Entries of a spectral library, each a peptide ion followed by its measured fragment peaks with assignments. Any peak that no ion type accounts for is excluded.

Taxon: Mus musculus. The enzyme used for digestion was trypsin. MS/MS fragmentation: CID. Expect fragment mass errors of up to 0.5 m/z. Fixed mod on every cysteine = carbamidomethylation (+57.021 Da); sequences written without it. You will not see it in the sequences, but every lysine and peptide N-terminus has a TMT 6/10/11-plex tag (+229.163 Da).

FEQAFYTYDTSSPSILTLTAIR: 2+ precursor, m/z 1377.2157
506.3 13 b2
606.4 7 a3
634.5 25 b3
674.4 10 y6
677.4 11 a4
705.5 39 b4
787.5 8 y7
824.4 14 a5
852.5 39 b5
987.5 12 a6 or y9
1015.5 61 b6
1084.7 53 y10
1085.7 6 y10 13C
1098.6 9 b7-18
1116.6 40 b7
1171.8 16 y11
1258.7 14 y12
1261.6 17 b8-18
1279.6 17 b8
1341.7 9 y13-18
1359.8 100 y13
1360.9 16 y13 13C
1394.6 41 b9
1395.6 6 b9 13C
1474.8 40 y14
1495.7 18 b10
1564.8 10 b11-18
1582.7 9 b11
1619.9 8 y15-18
1637.9 34 y15
1638.9 12 y15 13C
1651.8 28 b12-18
1669.8 24 b12
1720.9 9 y16-18
1739.0 59 y16
1740.2 9 y16 13C
1902.0 46 y17
1967.0 8 b15
Confidence: 0.99

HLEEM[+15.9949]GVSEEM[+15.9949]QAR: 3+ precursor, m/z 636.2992
374.2 6 y3
433.8 11 y7^2+
443.3 17 b5^2+
471.8 60 b6^2+
480.4 5 b2
521.4 56 y4 or b7^2+
555.8 17 b8-18^2+
564.9 15 b8^2+
585.3 4 y10^2+
591.4 7 b3-18
609.3 14 b3
650.3 13 y5
738.4 6 b4
779.4 14 y6
831.5 4 b12^2+
866.5 100 y7
942.5 8 b6
1022.5 10 y9
1041.5 11 b7
Confidence: 0.99